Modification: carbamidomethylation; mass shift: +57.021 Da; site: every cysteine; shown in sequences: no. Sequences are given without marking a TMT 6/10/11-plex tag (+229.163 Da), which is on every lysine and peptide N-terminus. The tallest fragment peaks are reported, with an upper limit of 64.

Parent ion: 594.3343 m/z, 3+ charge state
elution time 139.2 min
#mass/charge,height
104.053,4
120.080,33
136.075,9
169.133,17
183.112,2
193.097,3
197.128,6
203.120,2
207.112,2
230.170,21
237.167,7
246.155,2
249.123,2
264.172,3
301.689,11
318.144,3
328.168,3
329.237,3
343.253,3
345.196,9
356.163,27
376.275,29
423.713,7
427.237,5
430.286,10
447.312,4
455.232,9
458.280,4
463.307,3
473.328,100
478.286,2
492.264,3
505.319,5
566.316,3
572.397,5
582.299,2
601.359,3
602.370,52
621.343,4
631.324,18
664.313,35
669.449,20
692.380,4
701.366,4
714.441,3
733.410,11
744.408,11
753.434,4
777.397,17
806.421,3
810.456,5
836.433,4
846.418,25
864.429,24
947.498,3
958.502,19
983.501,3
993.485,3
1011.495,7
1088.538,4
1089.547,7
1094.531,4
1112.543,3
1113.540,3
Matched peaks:
376.275	y1+ +K
473.328	y2+ +P
237.167	y2++
572.397	y3+ +V
669.449	y4+ +P
345.196	b1+ +D
492.264	b2+ +F
664.313	b4+ +GD
777.397	b5+ +L
864.429	b6+ +S
1011.495	b7+ +F
1112.543	b8+ +T
846.418	b6-H2O+
993.485	b7-H2O+
1094.531	b8-H2O+
836.433	a6+
983.501	a7+
169.133	PV-CO internal
197.128	PV internal
249.123	FT internal
120.080	immonium F
230.170	whole tag
1113.540	b8+ isotope
Proposed peptide: DFGDLSFTPVPK
Confidence in the match: 0.99
Mods: only the fixed ones
Calculated mass: 1779.9813 Da
Intensity explained: 57%
Organism: Felis catus
Observed mass: 1779.981 Da
Residues whose order the peaks leave open: G3-D4

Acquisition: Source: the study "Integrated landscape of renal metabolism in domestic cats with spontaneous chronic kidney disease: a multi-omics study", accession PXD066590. The sample was obtained from Felis catus. Experimental condition: material: kidney cortex. Proteins were digested with trypsin. Instrument | Orbitrap Fusion Lumos.